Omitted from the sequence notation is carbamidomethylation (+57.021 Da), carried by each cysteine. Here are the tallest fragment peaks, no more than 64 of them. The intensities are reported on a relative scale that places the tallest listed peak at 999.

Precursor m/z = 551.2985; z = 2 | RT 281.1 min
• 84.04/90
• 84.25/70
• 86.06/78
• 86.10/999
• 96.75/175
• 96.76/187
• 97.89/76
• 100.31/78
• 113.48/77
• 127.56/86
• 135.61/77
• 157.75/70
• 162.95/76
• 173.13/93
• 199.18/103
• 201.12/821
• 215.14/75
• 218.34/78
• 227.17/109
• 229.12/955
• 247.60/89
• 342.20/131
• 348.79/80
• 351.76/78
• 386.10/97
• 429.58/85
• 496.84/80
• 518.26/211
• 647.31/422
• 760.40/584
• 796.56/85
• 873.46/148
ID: VEILETNQR
ID confidence: confident, 99%
Next best: none
Elemental formula: C46H80N14O17
Monoisotopic mass: 1100.5826 Da
Protein match: Peptidyl-prolyl cis-trans isomerase (TRIADDRAFT_54469, B3RS45)
Residues: 149-157
Fragment ions:
518.26 y4
647.31 y5
760.40 y6
873.46 y7
229.12 b2
342.20 b3
201.12 a2
199.18 internal-IL-CO
227.17 internal-IL
84.04 immonium E-H2O
86.10 immonium L/I

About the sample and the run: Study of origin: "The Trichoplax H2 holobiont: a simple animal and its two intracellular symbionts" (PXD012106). organism=Trichoplax sp. H2. Metaproteomics of whole Trichoplax H2 animals hosting two intracellular bacterial symbionts. Pooled samples of 10 or 30 individuals were analysed to characterise symbiont physiology. No experimental contrast between conditions is designed. Digested with trypsin. Data were collected with HCD fragmentation on Q Exactive.